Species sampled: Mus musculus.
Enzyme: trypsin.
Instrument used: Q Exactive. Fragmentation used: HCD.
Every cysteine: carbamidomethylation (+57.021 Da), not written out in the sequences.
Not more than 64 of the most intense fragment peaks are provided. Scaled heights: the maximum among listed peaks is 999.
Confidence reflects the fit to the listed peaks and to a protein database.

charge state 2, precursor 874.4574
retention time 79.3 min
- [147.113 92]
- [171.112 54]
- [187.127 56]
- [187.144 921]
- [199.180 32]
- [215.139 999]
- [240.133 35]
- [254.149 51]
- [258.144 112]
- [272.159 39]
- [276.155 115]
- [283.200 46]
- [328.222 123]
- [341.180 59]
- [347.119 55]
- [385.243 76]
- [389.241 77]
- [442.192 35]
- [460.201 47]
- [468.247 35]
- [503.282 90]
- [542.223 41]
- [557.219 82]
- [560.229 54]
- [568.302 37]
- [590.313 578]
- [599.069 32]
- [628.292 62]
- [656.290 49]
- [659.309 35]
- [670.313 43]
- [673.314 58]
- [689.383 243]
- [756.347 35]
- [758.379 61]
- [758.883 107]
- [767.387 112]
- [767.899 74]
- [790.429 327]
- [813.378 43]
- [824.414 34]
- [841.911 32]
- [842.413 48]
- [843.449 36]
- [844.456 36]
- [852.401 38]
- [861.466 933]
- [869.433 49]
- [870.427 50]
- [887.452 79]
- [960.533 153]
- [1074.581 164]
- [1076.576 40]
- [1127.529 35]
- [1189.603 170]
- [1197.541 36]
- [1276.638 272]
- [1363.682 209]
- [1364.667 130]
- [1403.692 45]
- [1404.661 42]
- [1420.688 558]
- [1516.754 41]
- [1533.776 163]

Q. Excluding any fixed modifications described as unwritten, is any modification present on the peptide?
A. No, none.

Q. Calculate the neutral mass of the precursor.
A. 1746.900 Da, i.e. (m/z − 1.00728) × 2.

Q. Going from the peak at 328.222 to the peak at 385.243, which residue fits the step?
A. gap=57.021; residue=glycine (G); residue mass=57.021

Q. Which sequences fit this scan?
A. TLLGSSDNVATVSNIEK [secure, 99%]

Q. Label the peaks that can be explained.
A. y1 = 147.11, LG internal = 171.11, a2 = 187.14, b2 = 215.14, VAT-H2O internal = 254.15, y2-H2O = 258.14, VAT internal = 272.16, y2 = 276.16, b3 = 328.22, GSSD internal = 347.12, b4 = 385.24, y3 = 389.24, y4 = 503.28, y5 = 590.31, y6 = 689.38, y15-H2O 2+ = 758.38, y15-NH3 2+ = 758.88, y15 2+ = 767.39, y7 = 790.43, y8-H2O = 843.45, y8-H2O 13C = 844.46, y8 = 861.47, b9-H2O = 869.43, b9-NH3 = 870.43, b9 = 887.45, y9 = 960.53, y10 = 1074.58, y11 = 1189.60, y12 = 1276.64, y14 = 1420.69, y15-NH3 = 1516.75, y15 = 1533.78

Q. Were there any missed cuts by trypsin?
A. Missed cleavages: none.

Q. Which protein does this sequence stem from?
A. Soluble lamin-associated protein of 75 kDa (Fam169a, Q5XG69), residues 519 to 535.

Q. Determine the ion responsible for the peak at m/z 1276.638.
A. mz=1276.638; ion=y12; description=the last 12 residues (SDNVATVSNIEK), charge 1+